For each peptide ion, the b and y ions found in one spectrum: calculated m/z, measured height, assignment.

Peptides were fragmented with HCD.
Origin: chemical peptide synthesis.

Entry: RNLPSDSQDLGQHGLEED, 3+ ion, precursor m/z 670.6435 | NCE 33
134.045	85	y1
241.148	2	b4^2
263.087	16	y2
271.151	11	b2
284.664	2	b5^2
342.177	6	b6^2
384.235	100	b3
385.693	8	b7^2
392.130	5	y3
481.288	3	b4
507.236	12	b9^2
563.778	3	b10^2
568.320	24	b5
592.289	1	b11^2
683.347	97	b6
699.294	19	y6
724.847	24	b13^2
753.358	89	b14^2
770.379	26	b7
809.900	31	b15^2
874.422	54	b16^2
884.374	31	y8
898.438	10	b8
938.943	14	b17^2
997.458	11	y9
1013.465	70	b9
1112.485	14	y10
1126.549	7	b10
1183.570	6	b11
1311.629	19	b12

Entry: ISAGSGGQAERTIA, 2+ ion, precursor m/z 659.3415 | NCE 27
201.123	50	b2
203.139	12	y2
272.160	5	b3
304.187	3	y3
329.182	15	b4
416.214	10	b5
451.738	2	y9^2
460.288	26	y4
473.235	7	b6
495.254	5	y10^2
507.752	11	b11^2
523.765	11	y11^2
530.257	2	b7
558.276	100	b12^2
559.283	48	y12^2
589.330	28	y5
602.799	31	y13^2
614.818	38	b13^2
658.315	8	b8
660.367	47	y6
729.353	6	b9
788.426	17	y7
845.448	36	y8
858.395	5	b10
902.469	78	y9
989.501	40	y10
1014.496	8	b11
1046.522	73	y11
1115.544	23	b12
1117.560	54	y12
1204.592	37	y13

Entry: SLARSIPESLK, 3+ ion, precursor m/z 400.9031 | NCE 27
147.113	14	y1
201.123	14	b2
258.150	3	b5^2
260.197	4	y2
287.166	42	y5^2
347.229	16	y3
428.262	10	b4
465.274	1	y8^2
476.271	11	y4
500.793	100	y9^2
515.294	20	b5
557.335	12	y10^2
573.324	63	y5
628.378	22	b6
854.473	8	b8